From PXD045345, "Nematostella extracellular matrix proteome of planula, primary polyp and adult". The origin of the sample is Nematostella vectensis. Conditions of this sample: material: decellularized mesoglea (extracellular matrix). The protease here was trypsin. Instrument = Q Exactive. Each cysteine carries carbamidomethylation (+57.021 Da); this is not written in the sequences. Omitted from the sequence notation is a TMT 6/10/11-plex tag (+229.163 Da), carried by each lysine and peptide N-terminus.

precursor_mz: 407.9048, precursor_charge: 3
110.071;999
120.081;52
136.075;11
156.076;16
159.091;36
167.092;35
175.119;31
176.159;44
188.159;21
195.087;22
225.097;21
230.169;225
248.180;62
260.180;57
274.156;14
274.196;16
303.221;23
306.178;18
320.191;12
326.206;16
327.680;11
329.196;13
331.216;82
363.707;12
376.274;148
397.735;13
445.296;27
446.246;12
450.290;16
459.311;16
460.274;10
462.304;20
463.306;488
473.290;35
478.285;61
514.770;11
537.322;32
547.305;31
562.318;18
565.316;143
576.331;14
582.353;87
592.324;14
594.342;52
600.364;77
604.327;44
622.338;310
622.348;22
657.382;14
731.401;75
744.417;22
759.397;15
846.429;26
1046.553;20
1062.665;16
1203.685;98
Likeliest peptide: TFSGHSK, 0.99
Mods: only the fixed ones; Formula: C49[13C]8H90N12[15N]2O15; Matched intensity: 83%; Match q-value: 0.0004; Measured neutral mass: 1220.693 Da
Ions assigned: 376.274 y(1), 463.306 y(2), 600.364 y(3), 657.382 y(4), 329.196 y(4)^2, 744.417 y(5), 446.246 y(6)^2, 331.216 b(1), 478.285 b(2), 565.316 b(3), 622.338 b(4), 759.397 b(5), 846.429 b(6), 445.296 y(2)-18, 582.353 y(3)-18, 320.191 y(4)-18^2, 363.707 y(5)-18^2, 460.274 b(2)-18, 547.305 b(3)-18, 604.327 b(4)-18, 303.221 a(1), 450.290 a(2), 537.322 a(3), 594.342 a(4), 731.401 a(5), 167.092 internal GH-28, 195.087 internal GH, 225.097 internal HS, 110.071 imm H, 120.081 imm F, 230.169 intact tag